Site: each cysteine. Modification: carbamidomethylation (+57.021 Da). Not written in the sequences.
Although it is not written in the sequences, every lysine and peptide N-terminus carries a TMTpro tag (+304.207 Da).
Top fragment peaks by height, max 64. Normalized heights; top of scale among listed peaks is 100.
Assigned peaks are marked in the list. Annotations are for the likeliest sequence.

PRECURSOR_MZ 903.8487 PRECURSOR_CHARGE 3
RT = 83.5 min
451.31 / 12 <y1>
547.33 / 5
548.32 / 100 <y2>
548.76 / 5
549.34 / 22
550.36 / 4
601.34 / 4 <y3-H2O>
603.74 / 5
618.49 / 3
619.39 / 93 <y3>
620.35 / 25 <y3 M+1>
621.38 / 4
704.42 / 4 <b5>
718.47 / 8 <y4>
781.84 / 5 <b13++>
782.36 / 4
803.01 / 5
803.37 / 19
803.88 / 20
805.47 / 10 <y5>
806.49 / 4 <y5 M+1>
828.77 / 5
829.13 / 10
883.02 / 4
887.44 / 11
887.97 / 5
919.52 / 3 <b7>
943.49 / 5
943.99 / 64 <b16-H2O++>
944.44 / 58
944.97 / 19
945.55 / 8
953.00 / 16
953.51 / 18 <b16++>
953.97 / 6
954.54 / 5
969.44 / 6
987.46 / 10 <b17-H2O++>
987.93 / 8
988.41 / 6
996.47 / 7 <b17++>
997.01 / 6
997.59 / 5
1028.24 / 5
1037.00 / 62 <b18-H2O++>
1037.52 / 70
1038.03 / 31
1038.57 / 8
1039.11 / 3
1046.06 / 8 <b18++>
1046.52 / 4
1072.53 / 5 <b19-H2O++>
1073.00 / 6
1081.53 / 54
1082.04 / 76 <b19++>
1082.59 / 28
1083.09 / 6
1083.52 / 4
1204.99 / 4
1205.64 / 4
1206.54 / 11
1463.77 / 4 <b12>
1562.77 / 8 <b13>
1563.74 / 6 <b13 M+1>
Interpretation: GTAGLSQNSTLEVQTLSVAPK
ID confidence: 90%
Chemical formula: C105[13C]14H203N27[15N]4O39; Calculated mass: 2708.5206 Da; Precursor error: +1.4 ppm; Matched intensity: 51%; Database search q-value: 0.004; Protein: Gasdermin-1 (EGK_08645, A0A8J8XT00); Location: 103-123; Taxon: Macaca mulatta; Order taken from the database: G1-L5, S6-Q7, N8-E12, Q14-L16

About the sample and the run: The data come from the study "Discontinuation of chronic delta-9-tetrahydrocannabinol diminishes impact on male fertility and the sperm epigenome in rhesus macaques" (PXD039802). The sample was taken from Macaca mulatta. Experimental condition: run type: fraction series; material: seminal fluid; mixed conditions: pre-THC, moderate THC, heavy THC and post-discontinuation samples plus pooled reference. enzyme=trypsin. Acquired on Orbitrap Fusion. Fragment masses are of low resolution, good to about 0.5 m/z.